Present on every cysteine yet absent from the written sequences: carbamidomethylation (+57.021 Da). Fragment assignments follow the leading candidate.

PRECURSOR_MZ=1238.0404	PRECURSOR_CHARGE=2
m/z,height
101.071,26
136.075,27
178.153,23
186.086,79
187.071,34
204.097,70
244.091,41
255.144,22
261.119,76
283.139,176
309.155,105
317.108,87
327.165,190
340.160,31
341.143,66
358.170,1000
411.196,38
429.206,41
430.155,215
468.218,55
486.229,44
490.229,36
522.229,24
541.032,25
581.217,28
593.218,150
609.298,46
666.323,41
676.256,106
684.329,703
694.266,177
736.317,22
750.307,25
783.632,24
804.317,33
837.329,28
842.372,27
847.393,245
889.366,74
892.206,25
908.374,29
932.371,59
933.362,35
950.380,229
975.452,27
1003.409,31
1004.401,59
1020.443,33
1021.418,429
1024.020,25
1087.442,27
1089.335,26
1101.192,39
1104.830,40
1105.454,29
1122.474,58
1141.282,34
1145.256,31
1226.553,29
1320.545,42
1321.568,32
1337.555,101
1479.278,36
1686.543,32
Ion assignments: 204.097: y2, 261.119: y3, 358.170: y4, 486.229: y5, 684.329: y7, 847.393: y8, 975.452: y10, 430.155: b4, 593.218: b5, 694.266: b6, 950.380: b8, 1021.418: b9, 1122.474: b10, 1337.555: b12, 186.086: y2-H2O, 187.071: y2-NH3, 244.091: y3-NH3, 340.160: y4-H2O, 341.143: y4-NH3, 666.323: y7-H2O, 676.256: b6-H2O, 804.317: b7-H2O, 932.371: b8-H2O, 933.362: b8-NH3, 1003.409: b9-H2O, 1004.401: b9-NH3, 283.139: QPG internal, 309.155: PTQ-H2O internal, 317.108: SND internal, 327.165: PTQ internal, 411.196: QPGQ internal, 429.206: TQQA internal, 490.229: YPTQ internal, 609.298: PTQPGQ internal, 101.071: imm(Q), 136.075: imm(Y)
Interpretation: (+42.01)-ASNDYTQQATQSYGAYPTQPGQG
ID confidence: 99%
Alternative assignments: -
Modifications: acetylation on the N-terminus | Elemental formula: C105H151N29O41 | Error: +1.6 ppm | Share of listed intensity explained: 85% | Backbone bonds with an ion: 14 of 22 | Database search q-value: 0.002 | From protein: RNA-binding protein FUS (FUS, P35637) | Position in protein: 2-24 | Measured neutral mass: 2474.066 Da

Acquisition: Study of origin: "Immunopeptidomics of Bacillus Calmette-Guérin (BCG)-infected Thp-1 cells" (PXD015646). Experimental condition: organism: Homo sapiens infected with Mycobacterium bovis BCG; strain: THP-1; material: macrophage-like cells (PMA-differentiated); treatment: infection with BCG-GFP; extract: HLA class I-bound peptides (W6/32 immunoprecipitation); fraction: pooled odd HPLC fractions. Undigested sample; no protease applied. The spectra were recorded on Orbitrap Fusion Lumos.